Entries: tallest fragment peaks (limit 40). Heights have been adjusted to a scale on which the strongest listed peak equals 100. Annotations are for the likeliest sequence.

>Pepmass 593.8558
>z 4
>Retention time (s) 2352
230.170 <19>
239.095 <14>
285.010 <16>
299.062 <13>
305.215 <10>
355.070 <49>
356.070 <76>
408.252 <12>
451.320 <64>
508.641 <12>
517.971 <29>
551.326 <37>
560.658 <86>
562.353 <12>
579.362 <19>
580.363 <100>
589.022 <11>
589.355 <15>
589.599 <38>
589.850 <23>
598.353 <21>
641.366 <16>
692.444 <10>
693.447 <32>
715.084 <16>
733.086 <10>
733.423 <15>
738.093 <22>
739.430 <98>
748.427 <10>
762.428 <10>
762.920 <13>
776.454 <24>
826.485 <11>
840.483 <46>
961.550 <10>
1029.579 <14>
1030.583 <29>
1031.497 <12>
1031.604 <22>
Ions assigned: 451.32 (y1 +K(+304.21)), 580.36 (y2 +E), 693.45 (y3 +I), 408.25 (b5^3), 776.45 (b8^2 +LSE), 517.97 (b8^3), 840.48 (b9^2 +Q), 560.66 (b9^3), 598.35 (b10^3 +I), 961.55 (b11^2 +E), 641.37 (b11^3), 562.35 (y2-H2O), 589.36 (precursor-H2O^4), 589.60 (precursor-NH3^4), 762.43 (internal-AEK(+304.21)E), 305.22 (whole tag), 589.85 (precursor-NH3^4 iso1)
Peptide: (+304.21)-RAEK(+304.21)ELSEQIEK(+304.21), probability 90%
Formula: C85[13C]21H181N21[15N]6O32
Calculated mass: 2371.3893 Da
Precursor error: +2.0 ppm
Explained intensity: 50%
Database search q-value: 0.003
Neutral mass: 2371.394 Da

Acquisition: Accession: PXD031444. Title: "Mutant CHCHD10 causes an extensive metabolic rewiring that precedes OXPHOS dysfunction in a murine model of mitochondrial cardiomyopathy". The specimen is from Mus musculus. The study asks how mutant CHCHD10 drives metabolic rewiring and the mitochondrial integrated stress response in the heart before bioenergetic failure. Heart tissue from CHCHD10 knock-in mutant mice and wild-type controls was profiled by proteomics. Experimental condition: material: heart. The sample was digested using trypsin. Note that the data were acquired on Orbitrap Fusion Lumos with HCD fragmentation.